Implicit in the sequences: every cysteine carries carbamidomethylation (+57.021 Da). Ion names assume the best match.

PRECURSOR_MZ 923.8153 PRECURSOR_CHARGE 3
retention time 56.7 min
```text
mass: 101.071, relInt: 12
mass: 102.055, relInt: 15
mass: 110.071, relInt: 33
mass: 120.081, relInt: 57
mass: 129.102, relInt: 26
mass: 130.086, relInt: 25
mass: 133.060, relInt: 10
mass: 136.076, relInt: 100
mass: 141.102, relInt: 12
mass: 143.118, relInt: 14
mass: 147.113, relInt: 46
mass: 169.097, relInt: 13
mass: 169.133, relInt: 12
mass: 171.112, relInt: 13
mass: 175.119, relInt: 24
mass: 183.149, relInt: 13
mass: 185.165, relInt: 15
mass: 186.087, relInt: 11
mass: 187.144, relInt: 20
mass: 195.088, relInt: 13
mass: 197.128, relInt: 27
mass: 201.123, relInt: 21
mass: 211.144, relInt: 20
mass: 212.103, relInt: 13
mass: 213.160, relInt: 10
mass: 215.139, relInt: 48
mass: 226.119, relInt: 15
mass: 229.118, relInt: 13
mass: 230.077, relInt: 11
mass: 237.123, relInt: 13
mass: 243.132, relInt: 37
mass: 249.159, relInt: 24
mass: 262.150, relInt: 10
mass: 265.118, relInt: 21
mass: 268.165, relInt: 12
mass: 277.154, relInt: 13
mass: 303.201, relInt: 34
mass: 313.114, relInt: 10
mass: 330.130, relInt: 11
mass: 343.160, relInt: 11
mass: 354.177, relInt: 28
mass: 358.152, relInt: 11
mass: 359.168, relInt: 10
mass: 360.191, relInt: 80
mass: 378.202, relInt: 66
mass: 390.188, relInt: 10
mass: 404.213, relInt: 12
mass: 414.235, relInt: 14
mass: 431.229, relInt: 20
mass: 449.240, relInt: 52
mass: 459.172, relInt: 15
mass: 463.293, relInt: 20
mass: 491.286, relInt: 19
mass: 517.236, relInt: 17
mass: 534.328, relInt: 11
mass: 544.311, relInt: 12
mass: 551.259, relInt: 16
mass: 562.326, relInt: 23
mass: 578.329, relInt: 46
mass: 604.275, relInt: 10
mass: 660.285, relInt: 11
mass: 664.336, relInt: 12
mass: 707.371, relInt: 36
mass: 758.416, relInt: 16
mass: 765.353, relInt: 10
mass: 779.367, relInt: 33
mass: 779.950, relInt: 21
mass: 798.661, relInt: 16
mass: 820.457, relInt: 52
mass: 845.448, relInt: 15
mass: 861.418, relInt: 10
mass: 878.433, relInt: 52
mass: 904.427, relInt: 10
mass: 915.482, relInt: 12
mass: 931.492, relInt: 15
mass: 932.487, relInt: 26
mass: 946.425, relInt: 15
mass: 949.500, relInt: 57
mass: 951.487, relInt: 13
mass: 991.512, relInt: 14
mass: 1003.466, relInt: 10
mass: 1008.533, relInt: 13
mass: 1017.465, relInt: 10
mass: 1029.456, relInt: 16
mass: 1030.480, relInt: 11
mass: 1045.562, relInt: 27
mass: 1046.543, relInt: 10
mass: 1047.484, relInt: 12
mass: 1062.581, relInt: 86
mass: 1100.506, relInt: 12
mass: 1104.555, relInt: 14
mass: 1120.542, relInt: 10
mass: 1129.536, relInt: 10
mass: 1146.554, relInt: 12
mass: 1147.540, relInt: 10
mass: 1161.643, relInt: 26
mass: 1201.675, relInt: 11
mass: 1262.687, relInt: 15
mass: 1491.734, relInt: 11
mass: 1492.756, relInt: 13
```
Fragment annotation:
147.113  y1 +K
303.201  y3 +GV
578.329  y5 +FQ
707.371  y6 +E
820.457  y7 +L
949.500  y8 +E
1062.581  y9 +L
1161.643  y10 +V
1262.687  y11 +T
1104.555  y20++
215.139  b2 +IT
378.202  b3 +Y
491.286  b4 +I
562.326  b5 +A
915.482  b9
129.102  y1-H2O
130.086  y1-NH3
414.235  y4-NH3
931.492  y8-H2O
1045.562  y9-NH3
197.128  b2-H2O
360.191  b3-H2O
544.311  b5-H2O
187.144  a2
463.293  a4
534.328  a5
141.102  int. AP-CO
169.097  int. AP
185.165  int. VL-CO
186.087  int. GQ
201.123  int. SL
213.160  int. VL
226.119  int. PAG
230.077  int. ND
237.123  int. TY-CO
243.132  int. LE
249.159  int. YI-CO
265.118  int. TY
277.154  int. YI
343.160  int. LND
354.177  int. PAGQ
449.240  int. TYIA
517.236  int. PAGQY
604.275  int. PAGQYS
101.071  Imm-Q
102.055  Imm-E
120.081  Imm-F
136.076  Imm-Y
Peptide: ITYIAPAGQYSLNDTVLELEFQGVK, probability 0.99
Modified residues: none | Chemical formula: C127H197N29O40 | Monoisotopic mass: 2768.4273 Da | Precursor error: -1.2 ppm | Bond coverage: 14 of 24 | Neutral mass: 2768.424 Da

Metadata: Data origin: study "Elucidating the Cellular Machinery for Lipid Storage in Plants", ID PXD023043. The analysed material came from Nicotiana benthamiana. Sample details: material: leaf GFP affinity capture eluate; extract: GFP-Trap pull-down, in-gel trypsin digest. Peptides were generated by digestion with trypsin. MS used: Q Exactive.